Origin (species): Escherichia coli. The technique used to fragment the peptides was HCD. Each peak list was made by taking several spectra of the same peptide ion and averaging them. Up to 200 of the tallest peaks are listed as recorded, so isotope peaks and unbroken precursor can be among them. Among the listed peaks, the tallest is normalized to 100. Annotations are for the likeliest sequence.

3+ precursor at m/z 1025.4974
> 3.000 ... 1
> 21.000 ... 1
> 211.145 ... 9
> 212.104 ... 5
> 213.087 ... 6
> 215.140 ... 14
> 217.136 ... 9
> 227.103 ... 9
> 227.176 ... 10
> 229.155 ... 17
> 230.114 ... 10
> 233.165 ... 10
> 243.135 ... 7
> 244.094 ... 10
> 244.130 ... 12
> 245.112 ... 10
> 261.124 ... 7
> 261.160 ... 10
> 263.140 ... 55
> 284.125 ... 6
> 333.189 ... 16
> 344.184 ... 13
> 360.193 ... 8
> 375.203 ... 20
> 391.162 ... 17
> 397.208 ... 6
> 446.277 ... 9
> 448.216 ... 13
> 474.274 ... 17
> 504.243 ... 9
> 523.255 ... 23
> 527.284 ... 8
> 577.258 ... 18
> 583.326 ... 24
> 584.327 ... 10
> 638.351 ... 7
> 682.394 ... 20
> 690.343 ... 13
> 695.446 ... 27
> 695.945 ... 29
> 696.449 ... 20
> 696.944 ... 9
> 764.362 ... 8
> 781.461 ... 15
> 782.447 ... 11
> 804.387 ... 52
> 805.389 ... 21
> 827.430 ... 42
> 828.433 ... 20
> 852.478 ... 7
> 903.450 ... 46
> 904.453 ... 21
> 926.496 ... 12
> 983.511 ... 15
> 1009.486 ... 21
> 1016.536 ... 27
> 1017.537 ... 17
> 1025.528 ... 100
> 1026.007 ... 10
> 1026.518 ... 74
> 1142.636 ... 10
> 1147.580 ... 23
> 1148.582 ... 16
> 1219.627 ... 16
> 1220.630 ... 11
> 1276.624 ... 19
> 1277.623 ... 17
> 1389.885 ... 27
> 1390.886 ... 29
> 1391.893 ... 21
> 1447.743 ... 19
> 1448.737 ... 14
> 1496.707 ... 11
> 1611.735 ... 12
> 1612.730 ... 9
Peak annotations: y3 333.189, y4 448.216, y5 577.258, y6 690.343, y7 804.387, y8 903.450, y9 1016.536, y10 1147.580, y11 1276.624, y13 1496.707, y14 1611.735, b2 261.160, b3 375.203, b4 474.274, a2 233.165, a4 446.277, y7 M+1 805.389, y8 M+1 904.453, y9 M+1 1017.537, y10 M+1 1148.582, y11 M+1 1277.623, y14 M+1 1612.730
Peptide matches:
#1 LFNVIGTFAANSEVDGYEMLVNIEDASR (0.99)
Modified residues: none | Calculated monoisotopic mass: 3073.4703 Da | Backbone bonds with an ion: 14 of 27 | Protein match: Lipoprotein-releasing system transmembrane protein LolC (lolC, P0ADC3) | Position in protein: 183-210 | Species: Escherichia coli | Residues whose order the peaks leave open: L1-F2, I5-V14, G16-Y17, A26-R28